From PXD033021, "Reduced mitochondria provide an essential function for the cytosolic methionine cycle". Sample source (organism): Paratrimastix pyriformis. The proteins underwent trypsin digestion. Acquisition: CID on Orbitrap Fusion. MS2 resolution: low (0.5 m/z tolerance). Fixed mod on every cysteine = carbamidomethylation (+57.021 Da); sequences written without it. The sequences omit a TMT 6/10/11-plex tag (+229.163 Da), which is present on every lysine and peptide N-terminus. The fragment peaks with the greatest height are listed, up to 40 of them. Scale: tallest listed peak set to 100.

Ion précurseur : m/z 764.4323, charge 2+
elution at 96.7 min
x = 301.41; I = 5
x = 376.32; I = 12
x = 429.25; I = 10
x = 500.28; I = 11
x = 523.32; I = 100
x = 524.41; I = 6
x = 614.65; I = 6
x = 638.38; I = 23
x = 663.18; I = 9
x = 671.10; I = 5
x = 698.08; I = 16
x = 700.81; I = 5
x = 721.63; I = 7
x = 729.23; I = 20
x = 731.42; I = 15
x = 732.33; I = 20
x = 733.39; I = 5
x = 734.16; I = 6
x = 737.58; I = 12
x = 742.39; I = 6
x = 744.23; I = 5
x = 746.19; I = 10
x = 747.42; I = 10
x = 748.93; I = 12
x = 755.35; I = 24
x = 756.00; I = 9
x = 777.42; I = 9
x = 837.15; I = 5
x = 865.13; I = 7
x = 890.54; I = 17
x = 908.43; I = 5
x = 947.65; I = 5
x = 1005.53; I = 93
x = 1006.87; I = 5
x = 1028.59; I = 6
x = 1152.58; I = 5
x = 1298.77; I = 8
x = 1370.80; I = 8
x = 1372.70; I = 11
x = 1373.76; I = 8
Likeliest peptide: AQAYNLN(+0.98)FK 99%
PTMs: deamidation on N7; Formula: C65[13C]8H112N14[15N]2O19; Bonds covered: 6 of 8; Protein match: phosphopyruvate hydratase (PAPYR_1396, A0SNX4); Taxon: Paratrimastix pyriformis; Neutral mass: 1526.850 Da; Order not shown by the fragments: A1-Q2, Y4-N5
Fragment annotation:
376.32	y1
523.32	y2
638.38	y3
1028.59	y6
429.25	b2
500.28	b3
777.42	b5
890.54	b6
1005.53	b7
1152.58	b8
755.35	p-H2O++
524.41	y2 13C